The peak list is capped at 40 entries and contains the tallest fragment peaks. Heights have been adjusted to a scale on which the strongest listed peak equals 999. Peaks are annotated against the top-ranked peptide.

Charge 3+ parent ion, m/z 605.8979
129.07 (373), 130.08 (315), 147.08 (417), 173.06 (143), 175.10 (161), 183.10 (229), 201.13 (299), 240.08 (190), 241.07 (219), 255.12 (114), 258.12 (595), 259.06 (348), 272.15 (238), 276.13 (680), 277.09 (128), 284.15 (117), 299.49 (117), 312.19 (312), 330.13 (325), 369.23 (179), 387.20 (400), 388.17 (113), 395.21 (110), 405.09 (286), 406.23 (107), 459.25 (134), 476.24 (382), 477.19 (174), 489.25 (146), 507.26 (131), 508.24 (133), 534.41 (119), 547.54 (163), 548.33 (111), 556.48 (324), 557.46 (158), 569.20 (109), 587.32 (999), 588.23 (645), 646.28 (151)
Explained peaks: no assignments
Candidate: unidentified
Observed mass: 1814.672 Da

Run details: The biological source of the sample is Mus musculus. Instrument used: Orbitrap Fusion Lumos. Fragments were measured at unit resolution, so match them within 0.5 m/z.